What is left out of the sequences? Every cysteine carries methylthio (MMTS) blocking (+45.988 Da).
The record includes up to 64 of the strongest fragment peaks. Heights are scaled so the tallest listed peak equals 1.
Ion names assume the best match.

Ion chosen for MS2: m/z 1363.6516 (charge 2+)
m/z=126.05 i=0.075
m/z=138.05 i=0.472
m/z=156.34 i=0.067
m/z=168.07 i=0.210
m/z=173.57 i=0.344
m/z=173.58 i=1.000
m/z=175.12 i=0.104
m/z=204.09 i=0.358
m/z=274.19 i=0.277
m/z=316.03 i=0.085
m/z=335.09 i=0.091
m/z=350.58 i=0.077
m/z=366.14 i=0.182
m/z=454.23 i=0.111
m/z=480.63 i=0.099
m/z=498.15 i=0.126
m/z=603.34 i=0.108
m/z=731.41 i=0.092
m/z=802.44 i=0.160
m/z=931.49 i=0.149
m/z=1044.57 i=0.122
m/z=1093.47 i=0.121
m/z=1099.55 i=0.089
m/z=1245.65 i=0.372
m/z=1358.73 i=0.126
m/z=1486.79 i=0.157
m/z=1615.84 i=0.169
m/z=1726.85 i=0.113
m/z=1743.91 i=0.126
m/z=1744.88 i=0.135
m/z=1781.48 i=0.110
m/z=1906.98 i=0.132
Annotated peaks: 175.12 = y1 +R; 274.19 = y2 +V; 603.34 = y5 +ITD; 731.41 = y6 +Q; 802.44 = y7 +A; 931.49 = y8 +E; 1044.57 = y9 +L; 1245.65 = y11 +SN; 1358.73 = y12 +I; 1486.79 = y13 +Q; 1615.84 = y14 +E; 1743.91 = y15 +Q; 498.15 = b4; 1726.85 = y15-NH3; 1093.47 = b9-H2O; 335.09 = internal-CGQ
Putative peptide: YCGQLQMIQEQISNLEAQITDVR (confidence 0.99)
Molecular formula: C114H188N32O39S3
Explained intensity: 40%
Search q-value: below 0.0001
Protein: Keratin, type I cytoskeletal 9 (KRT9, P35527)
Taxon: Homo sapiens
Order taken from the database: Y1-Q4, L5-I8, S13-N14, I19-D21

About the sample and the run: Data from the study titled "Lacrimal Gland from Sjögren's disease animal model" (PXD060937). Sample species: Mus musculus. Enzyme: trypsin. The spectra come from Orbitrap Fusion ETD, and fragmentation was by HCD.